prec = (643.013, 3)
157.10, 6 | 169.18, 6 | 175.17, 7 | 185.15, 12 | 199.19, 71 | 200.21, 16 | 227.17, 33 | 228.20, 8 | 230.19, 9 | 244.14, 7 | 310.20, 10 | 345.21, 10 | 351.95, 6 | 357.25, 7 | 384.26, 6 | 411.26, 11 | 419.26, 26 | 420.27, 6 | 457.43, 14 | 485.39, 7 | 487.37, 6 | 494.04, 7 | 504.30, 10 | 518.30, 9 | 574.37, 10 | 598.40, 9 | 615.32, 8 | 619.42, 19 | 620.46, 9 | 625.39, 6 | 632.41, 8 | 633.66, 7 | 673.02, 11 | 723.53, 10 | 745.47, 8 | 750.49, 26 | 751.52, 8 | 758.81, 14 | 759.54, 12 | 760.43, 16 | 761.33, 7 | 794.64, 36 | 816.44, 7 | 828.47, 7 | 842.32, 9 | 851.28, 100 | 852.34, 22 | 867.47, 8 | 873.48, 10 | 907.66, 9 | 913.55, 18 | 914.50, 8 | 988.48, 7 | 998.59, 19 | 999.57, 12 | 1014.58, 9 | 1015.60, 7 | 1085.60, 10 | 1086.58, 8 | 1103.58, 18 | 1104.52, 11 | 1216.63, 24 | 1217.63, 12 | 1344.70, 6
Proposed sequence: LIIAATKLDDIGEYTYK (0.90)
Modified residues: none
Calculated monoisotopic mass: 1926.0350 Da
Explained intensity: 49%
Backbone bonds with an ion: 13 of 16
From protein: Titin (TTN, Q8WZ42)
Position in protein: 2676-2692
Protein's organism: Homo sapiens
Neutral mass: 1926.017 Da
Labelled peaks: y2 310.20; y3 411.26; y4 574.37; y6 760.43; y7 873.48; y8 988.48; y9 1103.58; y10 1216.63; y11 1344.70; y11^2 673.02; y12^2 723.53; y14^2 794.64; y15^2 851.28; y16^2 907.66; b2 227.17; a2 199.19; y13^2 or b14^2 758.81; y6+i 761.33; y9+i 1104.52; y10+i 1217.63

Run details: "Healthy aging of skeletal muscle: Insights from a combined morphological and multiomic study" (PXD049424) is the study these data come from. The sample is from Homo sapiens. Sample details: material: skeletal muscle biopsy; clinical group: healthy (no neuromuscular disorder); extract: whole tissue protein lysate, tryptic digest. The protease here was trypsin. MS instrument: Orbitrap Fusion Lumos | fragmentation: HCD. The fragment scans are low resolution (about ±0.5 m/z).